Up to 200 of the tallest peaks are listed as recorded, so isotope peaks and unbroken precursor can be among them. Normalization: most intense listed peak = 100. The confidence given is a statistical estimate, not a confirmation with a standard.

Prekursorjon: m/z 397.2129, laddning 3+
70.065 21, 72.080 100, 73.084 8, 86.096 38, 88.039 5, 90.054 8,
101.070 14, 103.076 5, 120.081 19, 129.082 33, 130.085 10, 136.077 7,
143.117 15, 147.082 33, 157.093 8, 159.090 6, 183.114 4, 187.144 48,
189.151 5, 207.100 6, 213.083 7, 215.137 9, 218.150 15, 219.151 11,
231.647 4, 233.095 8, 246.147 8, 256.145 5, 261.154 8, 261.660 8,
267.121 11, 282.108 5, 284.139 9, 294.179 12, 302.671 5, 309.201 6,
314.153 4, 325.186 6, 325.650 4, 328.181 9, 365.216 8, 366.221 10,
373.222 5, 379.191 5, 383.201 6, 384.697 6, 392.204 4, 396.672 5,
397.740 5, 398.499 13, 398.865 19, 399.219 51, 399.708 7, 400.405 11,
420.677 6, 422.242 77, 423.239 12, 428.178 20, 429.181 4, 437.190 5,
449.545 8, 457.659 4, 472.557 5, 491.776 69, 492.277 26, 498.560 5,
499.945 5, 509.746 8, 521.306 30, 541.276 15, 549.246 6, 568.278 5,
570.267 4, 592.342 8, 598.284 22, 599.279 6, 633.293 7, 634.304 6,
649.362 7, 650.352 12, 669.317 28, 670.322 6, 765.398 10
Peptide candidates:
#1 DPSAGLGAVGAFK (0.90)
Monoisotopic mass: 1188.6139 Da | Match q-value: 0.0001 | Protein match: Methanol dehydrogenase, large subunit (mxaF, G4SV13) | Taxon: Methylotuvimicrobium alcaliphilum | Precursor neutral mass: 1188.617 Da
Labelled peaks:
70.065 Imm-P
72.080 Imm-V
73.084 Imm-V isotope
86.096 Imm-L/I
88.039 a1
120.081 Imm-F
183.114 y3(2+)
213.083 b2
261.154 y5(2+)
282.108 b3-18
294.179 y2
325.186 y7(2+)
365.216 y3
422.242 y4
428.178 b5
429.181 b5 isotope
521.306 y5
592.342 y6
598.284 b7
649.362 y7
669.317 b8
670.322 b8 isotope

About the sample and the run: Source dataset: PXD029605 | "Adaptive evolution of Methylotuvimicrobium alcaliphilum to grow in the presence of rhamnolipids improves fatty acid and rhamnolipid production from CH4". Sample from Methylotuvimicrobium alcaliphilum 20Z. Batch cultures in 10 ml Pi medium (3% NaCl) under methane:air at 30°C; cells harvested at 24 and 48 h, stored at −80°C; whole-proteome digestion and LC-MS/MS per published protocol; label-free NSAF quantification. Experimental condition: material: cells; medium: Pi medium with methane. Digested with trypsin. Acquired on 6550 iFunnel Q-TOF LC/MS.